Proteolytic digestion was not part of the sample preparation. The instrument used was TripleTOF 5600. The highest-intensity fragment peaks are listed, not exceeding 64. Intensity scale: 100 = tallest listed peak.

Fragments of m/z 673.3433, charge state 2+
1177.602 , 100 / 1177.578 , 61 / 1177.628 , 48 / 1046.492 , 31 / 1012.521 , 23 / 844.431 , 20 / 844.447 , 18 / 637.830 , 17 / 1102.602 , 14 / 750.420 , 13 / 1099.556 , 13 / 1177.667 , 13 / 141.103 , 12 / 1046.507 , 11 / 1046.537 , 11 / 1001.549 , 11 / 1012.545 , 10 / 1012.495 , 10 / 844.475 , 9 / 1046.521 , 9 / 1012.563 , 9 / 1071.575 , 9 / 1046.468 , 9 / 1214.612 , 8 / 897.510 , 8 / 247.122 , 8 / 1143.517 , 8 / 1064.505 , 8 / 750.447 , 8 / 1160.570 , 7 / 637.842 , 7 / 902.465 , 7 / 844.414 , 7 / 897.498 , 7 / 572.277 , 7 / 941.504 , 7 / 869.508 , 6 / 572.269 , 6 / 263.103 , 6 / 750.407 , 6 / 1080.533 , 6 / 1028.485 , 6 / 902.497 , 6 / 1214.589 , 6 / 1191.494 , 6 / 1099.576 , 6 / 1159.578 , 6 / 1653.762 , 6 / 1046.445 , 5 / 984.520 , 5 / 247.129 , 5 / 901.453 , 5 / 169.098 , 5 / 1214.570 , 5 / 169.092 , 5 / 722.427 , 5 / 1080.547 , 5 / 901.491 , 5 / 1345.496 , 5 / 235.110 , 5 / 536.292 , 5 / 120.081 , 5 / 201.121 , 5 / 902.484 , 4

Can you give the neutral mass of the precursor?
By the relation M = (m/z − 1.00728) × 2, M is 1344.672 Da.

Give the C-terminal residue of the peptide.
It is leucine or isoleucine (L/I).

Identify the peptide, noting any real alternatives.
APPNRTIFDSDL (secure)

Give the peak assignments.
247.13 is y2; 1080.53 is y9; 1177.58 is y10; 637.83 is y11++; 169.10 is b2; 536.29 is b5; 750.42 is b7; 897.50 is b8; 1012.52 is b9; 1099.56 is b10; 1214.59 is b11; 1159.58 is y10-H2O; 1160.57 is y10-NH3; 141.10 is a2; 722.43 is a7; 869.51 is a8; 984.52 is a9; 120.08 is imm. F

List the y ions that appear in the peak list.
y2, y9, y10 and y11.